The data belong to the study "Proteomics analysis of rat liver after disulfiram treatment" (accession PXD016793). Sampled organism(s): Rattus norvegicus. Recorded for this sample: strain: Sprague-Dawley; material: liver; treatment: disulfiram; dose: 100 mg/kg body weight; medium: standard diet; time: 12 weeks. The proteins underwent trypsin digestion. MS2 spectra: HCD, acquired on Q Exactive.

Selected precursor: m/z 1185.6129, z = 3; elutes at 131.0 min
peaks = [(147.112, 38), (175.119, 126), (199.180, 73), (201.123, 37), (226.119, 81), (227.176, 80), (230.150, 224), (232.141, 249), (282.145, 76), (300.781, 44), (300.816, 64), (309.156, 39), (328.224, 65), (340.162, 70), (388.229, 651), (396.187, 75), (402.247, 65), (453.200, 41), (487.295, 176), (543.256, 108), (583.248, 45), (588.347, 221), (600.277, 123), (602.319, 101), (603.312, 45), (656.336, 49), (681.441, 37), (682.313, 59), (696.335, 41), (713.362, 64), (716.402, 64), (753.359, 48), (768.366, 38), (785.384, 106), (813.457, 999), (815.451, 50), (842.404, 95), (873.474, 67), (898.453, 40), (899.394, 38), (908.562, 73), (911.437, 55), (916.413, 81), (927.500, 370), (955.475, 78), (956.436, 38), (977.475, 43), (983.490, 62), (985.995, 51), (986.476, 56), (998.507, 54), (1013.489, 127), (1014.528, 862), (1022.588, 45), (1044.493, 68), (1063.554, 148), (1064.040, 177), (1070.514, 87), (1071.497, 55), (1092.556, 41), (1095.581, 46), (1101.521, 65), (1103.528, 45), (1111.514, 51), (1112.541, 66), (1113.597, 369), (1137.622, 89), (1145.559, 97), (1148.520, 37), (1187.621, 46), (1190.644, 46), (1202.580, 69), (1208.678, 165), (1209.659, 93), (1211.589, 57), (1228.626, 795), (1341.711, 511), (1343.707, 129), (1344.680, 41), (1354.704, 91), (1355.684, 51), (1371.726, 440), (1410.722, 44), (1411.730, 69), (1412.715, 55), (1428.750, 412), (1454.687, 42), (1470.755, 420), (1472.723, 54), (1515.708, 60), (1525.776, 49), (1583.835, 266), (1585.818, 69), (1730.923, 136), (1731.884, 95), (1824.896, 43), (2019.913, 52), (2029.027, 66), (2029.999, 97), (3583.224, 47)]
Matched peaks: 175.119 -> y1, 232.141 -> y2, 388.229 -> y4, 487.295 -> y5, 588.347 -> y6, 716.402 -> y7, 813.457 -> y8, 927.500 -> y9, 1014.528 -> y10, 1113.597 -> y11, 1228.626 -> y12, 1341.711 -> y13, 1470.755 -> y14, 1583.835 -> y15, 1730.923 -> y16, 2029.999 -> y19, 1064.040 -> y20^2, 1092.556 -> y21^2, 227.176 -> b2, 328.224 -> b3, 681.441 -> b6, 908.562 -> b8, 1022.588 -> b9, 1137.622 -> b10, 1208.678 -> b11, 1371.726 -> b12, 1428.750 -> b13, 1525.776 -> b14, 1824.896 -> b17, 986.476 -> b18^2, 1095.581 -> y11-H2O, 1211.589 -> y12-NH3, 1190.644 -> b11-H2O, 1354.704 -> b12-NH3, 1410.722 -> b13-H2O, 1411.730 -> b13-NH3, 977.475 -> b18-H2O^2, 199.180 -> a2, 201.123 -> internal-TV, 226.119 -> internal-PQ, 230.150 -> internal-TK, 282.145 -> internal-PPS, 340.162 -> internal-PQN, 682.313 -> internal-PQNLND
Top candidate: LITKPQNLNDAYGPPSN(+0.98)FLEIDVSNPQTVGVGR
Confidence in the match: 0.55
Next best: LITKPQNLNDAYGPPSNFLEIDVSNPQTVGVGR as its M+1 isotope, 0.40
Source protein: Sorting nexin-3 (Snx3, Q5U211)
Location: 11-43
Observed mass: 3553.817 Da